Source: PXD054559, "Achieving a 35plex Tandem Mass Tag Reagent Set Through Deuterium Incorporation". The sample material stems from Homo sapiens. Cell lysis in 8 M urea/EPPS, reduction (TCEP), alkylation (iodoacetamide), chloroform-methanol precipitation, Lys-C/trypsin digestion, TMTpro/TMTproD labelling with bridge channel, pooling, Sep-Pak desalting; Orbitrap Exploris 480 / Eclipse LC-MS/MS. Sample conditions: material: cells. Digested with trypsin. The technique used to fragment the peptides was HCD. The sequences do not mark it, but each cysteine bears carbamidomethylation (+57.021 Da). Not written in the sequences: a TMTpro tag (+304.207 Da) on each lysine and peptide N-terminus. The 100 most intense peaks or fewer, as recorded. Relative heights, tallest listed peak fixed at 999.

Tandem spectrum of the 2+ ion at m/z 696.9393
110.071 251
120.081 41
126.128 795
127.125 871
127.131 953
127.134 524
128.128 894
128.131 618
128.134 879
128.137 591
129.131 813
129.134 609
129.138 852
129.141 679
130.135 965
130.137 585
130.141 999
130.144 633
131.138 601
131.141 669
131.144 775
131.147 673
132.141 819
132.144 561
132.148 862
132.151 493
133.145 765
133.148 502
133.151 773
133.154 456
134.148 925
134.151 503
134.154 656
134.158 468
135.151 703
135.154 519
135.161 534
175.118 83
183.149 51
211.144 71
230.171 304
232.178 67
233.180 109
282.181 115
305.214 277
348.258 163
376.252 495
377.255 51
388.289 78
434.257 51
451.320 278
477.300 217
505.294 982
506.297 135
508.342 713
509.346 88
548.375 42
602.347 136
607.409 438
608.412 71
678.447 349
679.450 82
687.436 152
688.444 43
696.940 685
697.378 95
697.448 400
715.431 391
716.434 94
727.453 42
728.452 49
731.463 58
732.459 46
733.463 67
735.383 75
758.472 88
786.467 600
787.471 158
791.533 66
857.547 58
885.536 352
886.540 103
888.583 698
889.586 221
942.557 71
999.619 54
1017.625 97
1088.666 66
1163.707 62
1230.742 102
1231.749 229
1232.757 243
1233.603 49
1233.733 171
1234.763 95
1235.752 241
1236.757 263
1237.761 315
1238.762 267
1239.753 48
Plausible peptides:
1. AEPLAVGK: firm, 99%
Modifications: only the fixed ones
Monoisotopic mass: 1391.8633 Da
Error: +0.5 ppm
Matched intensity: 90%
Cleavages seen: 7 of 7
Precursor neutral mass: 1391.864 Da
Peak labels:
451.320	y1
508.342	y2
607.409	y3
678.447	y4
791.533	y5
888.583	y6
1017.625	y7
376.252	b1
505.294	b2
602.347	b3
715.431	b4
786.467	b5
885.536	b6
942.557	b7
999.619	y7-H2O
348.258	a1
477.300	a2
687.436	a4
758.472	a5
696.940	p²⁺
183.149	internal-PL-CO
211.144	internal-PL
282.181	internal-PLA
305.214	tag ion
126.128	reporter ion
127.125	reporter ion
127.131	reporter ion
127.134	reporter ion
128.128	reporter ion
128.131	reporter ion
128.134	reporter ion
128.137	reporter ion
129.131	reporter ion
129.134	reporter ion
129.138	reporter ion
129.141	reporter ion
130.135	reporter ion
130.137	reporter ion
130.141	reporter ion
130.144	reporter ion
131.138	reporter ion
131.141	reporter ion
131.144	reporter ion
131.147	reporter ion
132.141	reporter ion
132.144	reporter ion
132.148	reporter ion
132.151	reporter ion
133.145	reporter ion
133.148	reporter ion
133.151	reporter ion
133.154	reporter ion
134.148	reporter ion
134.151	reporter ion
134.154	reporter ion
134.158	reporter ion
135.151	reporter ion
135.154	reporter ion
135.161	reporter ion
377.255	b1 iso1
506.297	b2 iso1
509.346	y2 iso1
608.412	y3 iso1
679.450	y4 iso1
688.444	a4 iso1
697.448	p²⁺ iso1
716.434	b4 iso1
787.471	b5 iso1
886.540	b6 iso1
889.586	y6 iso1